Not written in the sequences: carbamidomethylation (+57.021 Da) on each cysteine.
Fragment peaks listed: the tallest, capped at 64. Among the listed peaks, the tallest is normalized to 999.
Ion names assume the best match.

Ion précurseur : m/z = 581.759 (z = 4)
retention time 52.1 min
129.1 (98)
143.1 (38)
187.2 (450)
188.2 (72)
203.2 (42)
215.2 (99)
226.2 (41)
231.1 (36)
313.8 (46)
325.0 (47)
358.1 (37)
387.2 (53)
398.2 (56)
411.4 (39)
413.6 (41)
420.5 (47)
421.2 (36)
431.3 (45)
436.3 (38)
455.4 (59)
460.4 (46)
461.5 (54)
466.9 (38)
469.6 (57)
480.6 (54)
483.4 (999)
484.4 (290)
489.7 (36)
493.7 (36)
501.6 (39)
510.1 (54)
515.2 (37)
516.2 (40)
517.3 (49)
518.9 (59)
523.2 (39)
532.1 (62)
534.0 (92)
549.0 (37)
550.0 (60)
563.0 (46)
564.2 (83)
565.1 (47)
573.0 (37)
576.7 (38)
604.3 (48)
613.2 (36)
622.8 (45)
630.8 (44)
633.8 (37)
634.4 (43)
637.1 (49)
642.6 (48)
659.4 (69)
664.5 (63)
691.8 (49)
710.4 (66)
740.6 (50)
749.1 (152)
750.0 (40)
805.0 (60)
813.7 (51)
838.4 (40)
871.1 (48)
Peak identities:
398.2	y3
710.4	y6
749.1	y13^2
215.2	b2
129.1	y1-H2O
564.2	y5-H2O
187.2	a2
Top hit: TLS[Phospho]DSDEDDDDVVKKPSHNK
Confidence: low
Lower-ranked matches: TLSDS[Phospho]DEDDDDVVKKPSHNK (very low); T[Phospho]LSDSDEDDDDVVKKPSHNK (very low)
Positional isomers that this scan does not fully resolve.

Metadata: The sample was prepared from Saccharomyces cerevisiae. The digesting enzyme was trypsin. The instrument was Orbitrap Fusion Lumos. MS2 resolution: low (0.5 m/z tolerance).